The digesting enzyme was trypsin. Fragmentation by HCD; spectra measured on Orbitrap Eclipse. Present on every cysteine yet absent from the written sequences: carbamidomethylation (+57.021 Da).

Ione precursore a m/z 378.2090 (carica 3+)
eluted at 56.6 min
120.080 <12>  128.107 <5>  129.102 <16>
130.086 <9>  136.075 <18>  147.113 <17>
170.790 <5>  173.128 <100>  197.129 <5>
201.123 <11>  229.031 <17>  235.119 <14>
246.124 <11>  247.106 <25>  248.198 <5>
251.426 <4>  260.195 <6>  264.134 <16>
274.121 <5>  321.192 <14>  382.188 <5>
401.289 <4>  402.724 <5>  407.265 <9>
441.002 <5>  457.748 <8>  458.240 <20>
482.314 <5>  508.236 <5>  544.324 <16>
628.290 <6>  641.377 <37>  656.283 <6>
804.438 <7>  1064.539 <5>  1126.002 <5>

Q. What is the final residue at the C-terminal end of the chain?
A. Lysine, K.

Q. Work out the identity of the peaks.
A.
mz,ion
120.08,immonium F
129.10,y1-H2O
130.09,y1-NH3
136.08,immonium Y
147.11,y1
173.13,a2
201.12,b2
235.12,internal PH
260.20,y2
321.19,y5^2
382.19,internal PHF
402.72,y6^2
407.27,y3
458.24,y7-NH3^2
544.32,y4
641.38,y5
804.44,y6

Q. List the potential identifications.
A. SLQYPHFLK [confident, 99%]